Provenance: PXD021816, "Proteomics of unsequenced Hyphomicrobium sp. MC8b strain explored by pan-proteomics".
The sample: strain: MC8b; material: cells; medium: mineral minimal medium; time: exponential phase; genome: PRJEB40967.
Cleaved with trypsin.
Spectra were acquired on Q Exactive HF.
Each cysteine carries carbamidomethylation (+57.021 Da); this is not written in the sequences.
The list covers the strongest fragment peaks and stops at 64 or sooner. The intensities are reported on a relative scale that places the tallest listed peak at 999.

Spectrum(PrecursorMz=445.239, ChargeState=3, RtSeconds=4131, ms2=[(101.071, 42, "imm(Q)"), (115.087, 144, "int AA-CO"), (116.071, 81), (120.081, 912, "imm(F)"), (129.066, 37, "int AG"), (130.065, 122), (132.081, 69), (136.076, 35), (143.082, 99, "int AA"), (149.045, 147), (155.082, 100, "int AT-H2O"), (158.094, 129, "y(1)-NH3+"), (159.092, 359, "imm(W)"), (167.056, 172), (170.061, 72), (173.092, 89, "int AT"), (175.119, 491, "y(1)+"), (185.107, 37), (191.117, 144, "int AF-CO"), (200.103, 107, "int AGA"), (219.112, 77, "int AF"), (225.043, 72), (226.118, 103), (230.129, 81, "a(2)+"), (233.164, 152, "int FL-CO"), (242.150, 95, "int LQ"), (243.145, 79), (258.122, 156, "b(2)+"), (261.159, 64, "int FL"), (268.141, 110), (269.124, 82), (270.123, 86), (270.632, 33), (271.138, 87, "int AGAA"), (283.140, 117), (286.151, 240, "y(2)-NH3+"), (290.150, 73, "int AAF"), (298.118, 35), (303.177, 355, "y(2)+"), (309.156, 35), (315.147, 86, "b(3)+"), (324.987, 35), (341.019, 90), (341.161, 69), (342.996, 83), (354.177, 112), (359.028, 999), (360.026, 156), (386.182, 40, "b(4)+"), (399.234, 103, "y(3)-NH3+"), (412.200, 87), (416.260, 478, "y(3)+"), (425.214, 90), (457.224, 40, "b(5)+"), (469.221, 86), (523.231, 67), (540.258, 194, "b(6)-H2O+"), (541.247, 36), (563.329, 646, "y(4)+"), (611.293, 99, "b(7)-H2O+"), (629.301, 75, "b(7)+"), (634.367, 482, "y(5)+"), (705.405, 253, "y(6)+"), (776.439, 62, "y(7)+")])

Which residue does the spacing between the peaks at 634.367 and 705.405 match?
The gap is 71.038, which matches alanine (A), residue mass 71.037.

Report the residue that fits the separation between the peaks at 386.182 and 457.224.
The step is 71.042; alanine (A) has residue mass 71.037 and matches it.

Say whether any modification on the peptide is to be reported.
Negative.

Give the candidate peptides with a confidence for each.
  WAGAATAAAFLQR, 0.99

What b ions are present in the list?
b2, b3, b4, b5 and b7.

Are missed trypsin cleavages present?
No, none.

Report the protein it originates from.
Probable cytosol aminopeptidase (pepA, A0A1I7NWD3, Hyphomicrobium facile), residues 446 to 458.

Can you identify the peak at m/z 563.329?
The peak at m/z 563.329 belongs to y(4)+, i.e. the last 4 residues (FLQR), charge 1+.